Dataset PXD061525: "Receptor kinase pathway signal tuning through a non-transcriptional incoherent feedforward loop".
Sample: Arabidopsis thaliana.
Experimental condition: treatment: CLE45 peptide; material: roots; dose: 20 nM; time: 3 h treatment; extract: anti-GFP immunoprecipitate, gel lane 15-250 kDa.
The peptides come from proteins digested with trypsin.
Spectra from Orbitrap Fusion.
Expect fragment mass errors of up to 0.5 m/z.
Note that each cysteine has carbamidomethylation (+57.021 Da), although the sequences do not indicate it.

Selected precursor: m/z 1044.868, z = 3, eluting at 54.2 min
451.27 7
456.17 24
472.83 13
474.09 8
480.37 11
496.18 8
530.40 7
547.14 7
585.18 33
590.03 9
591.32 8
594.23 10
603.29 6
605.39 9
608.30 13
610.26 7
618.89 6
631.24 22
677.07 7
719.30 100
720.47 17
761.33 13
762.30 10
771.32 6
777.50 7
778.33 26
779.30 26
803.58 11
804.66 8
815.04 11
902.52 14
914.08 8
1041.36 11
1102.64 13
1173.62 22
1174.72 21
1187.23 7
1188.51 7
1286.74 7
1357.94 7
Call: YM[+15.9949]QQYNDVELSALGM[+15.9949]AIATVVTVTEILK [90%]
Modified residues: oxidation on M2 and oxidation on M15; Chemical formula: C138H226N32O46S2; Precursor neutral mass: 3131.582 Da
Peak assignments:
b9-18^2+ or y5-18 585.18
y11 1173.62
y11 isotope 1174.72
y8 902.52
y10 1102.64
b14^2+ 815.04
b7^2+ 480.37
b8-17 1041.36
y7 803.58
b9^2+ 594.23
b9 1187.23
y12 1286.74
y13 1357.94
y5 603.29